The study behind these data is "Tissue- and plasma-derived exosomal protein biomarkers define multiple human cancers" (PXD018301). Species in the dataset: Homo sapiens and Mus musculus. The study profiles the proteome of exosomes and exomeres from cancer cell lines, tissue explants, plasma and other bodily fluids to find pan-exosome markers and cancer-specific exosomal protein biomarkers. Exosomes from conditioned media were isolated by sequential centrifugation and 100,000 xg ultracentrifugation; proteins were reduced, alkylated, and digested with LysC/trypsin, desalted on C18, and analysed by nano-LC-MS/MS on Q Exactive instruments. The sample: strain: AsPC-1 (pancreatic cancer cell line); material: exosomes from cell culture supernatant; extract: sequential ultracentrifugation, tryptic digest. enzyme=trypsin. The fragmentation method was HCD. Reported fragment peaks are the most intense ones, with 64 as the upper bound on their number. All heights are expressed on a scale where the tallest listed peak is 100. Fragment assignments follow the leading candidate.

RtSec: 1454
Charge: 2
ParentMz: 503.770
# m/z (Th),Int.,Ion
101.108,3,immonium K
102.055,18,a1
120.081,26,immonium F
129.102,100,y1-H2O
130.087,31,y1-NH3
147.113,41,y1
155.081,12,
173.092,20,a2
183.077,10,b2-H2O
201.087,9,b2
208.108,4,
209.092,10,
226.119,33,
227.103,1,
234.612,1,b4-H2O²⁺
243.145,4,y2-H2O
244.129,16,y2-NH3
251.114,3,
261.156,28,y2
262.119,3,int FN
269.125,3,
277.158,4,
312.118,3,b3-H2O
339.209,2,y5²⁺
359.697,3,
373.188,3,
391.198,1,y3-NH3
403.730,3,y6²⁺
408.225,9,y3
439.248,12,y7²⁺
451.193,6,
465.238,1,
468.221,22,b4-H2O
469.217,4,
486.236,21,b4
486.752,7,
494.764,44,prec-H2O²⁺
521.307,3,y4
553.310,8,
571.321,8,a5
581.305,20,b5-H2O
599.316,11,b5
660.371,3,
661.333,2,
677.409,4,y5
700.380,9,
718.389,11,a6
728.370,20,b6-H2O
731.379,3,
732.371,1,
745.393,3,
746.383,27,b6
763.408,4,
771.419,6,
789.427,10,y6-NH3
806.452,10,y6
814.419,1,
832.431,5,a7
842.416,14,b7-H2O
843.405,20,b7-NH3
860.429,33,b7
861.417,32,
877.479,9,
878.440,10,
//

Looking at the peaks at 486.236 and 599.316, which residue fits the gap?
The residue mass of leucine or isoleucine (L/I) is 113.084, which matches the gap of 113.080.

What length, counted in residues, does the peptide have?
Its length is 8 residues.

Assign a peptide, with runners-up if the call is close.
EAERIFNK
Confidence: secure, 99%

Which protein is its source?
Gag-Pol polyprotein (A0A240FAT1, Mus musculus), residues 425 to 432 (shared; other genes: 10).